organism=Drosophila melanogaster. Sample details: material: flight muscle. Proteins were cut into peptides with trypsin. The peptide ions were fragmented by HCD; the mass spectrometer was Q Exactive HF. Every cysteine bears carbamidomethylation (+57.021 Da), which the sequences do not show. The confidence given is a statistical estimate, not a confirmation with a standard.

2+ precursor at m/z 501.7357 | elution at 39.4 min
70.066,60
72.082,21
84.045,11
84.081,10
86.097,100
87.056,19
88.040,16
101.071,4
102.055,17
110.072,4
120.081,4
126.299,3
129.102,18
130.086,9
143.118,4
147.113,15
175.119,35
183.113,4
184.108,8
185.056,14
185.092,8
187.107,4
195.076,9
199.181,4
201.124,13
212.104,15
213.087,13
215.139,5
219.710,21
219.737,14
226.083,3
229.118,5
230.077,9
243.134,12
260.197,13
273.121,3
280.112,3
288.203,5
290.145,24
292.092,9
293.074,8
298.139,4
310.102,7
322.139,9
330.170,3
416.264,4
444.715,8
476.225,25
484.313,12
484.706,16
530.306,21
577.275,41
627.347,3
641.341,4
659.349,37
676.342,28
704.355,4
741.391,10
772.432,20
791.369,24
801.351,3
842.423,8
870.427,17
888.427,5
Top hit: NPDVTWN(deam)R - 0.99
PTMs: deamidation on N7
Calculated mass: 1001.4567 Da
Error: +0.2 ppm
Intensity explained: 39%
Protein match: GEO09626p1 (ND-MLRQ, Q8SYJ2)
Residues: 40-47
Measured neutral mass: 1001.457 Da
Marked peaks:
70.066,60 [immonium P]
72.082,21 [immonium V]
84.045,11 [none]
84.081,10 [none]
86.097,100 [none]
87.056,19 [a1+]
88.040,16 [immonium D]
101.071,4 [none]
102.055,17 [none]
110.072,4 [none]
120.081,4 [none]
126.299,3 [none]
129.102,18 [none]
130.086,9 [none]
143.118,4 [none]
147.113,15 [none]
175.119,35 [y1+]
183.113,4 [none]
184.108,8 [a2+]
185.056,14 [none]
185.092,8 [none]
187.107,4 [none]
195.076,9 [b2-NH3+]
199.181,4 [none]
201.124,13 [none]
212.104,15 [b2+]
213.087,13 [none]
215.139,5 [none]
219.710,21 [none]
219.737,14 [none]
226.083,3 [none]
229.118,5 [none]
230.077,9 [none]
243.134,12 [none]
260.197,13 [none]
273.121,3 [y2-NH3+]
280.112,3 [none]
288.203,5 [none]
290.145,24 [y2+]
292.092,9 [none]
293.074,8 [none]
298.139,4 [none]
310.102,7 [b3-NH3+]
322.139,9 [none]
330.170,3 [none]
416.264,4 [none]
444.715,8 [y7++]
476.225,25 [y3+]
484.313,12 [none]
484.706,16 [none]
530.306,21 [none]
577.275,41 [y4+]
627.347,3 [none]
641.341,4 [none]
659.349,37 [none]
676.342,28 [y5+]
704.355,4 [none]
741.391,10 [none]
772.432,20 [none]
791.369,24 [y6+]
801.351,3 [none]
842.423,8 [none]
870.427,17 [none]
888.427,5 [y7+]